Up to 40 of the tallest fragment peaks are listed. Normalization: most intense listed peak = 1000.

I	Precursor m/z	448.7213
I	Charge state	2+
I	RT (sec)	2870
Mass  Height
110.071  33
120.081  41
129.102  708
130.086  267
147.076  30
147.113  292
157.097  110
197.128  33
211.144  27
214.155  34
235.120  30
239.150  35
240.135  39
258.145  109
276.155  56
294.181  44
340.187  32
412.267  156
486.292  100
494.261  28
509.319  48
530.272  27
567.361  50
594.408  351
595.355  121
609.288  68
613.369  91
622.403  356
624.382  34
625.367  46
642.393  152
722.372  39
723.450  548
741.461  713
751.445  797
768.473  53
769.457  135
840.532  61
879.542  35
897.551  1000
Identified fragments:
- 120.081: F immonium
- 129.102: y1-H2O
- 130.086: y1-NH3
- 147.076: a2
- 147.113: y1
- 294.181: y2
- 494.261: y4
- 609.288: y5
- 722.372: y6
Sequences that fit:
- SSLDAEFK	0.90
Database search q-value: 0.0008
Precursor neutral mass: 895.428 Da

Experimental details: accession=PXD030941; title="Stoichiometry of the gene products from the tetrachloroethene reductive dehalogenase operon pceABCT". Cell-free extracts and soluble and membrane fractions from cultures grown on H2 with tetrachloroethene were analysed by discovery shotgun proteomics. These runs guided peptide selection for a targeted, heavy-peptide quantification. Protease used: trypsin. MS/MS acquired on Orbitrap Exploris 480.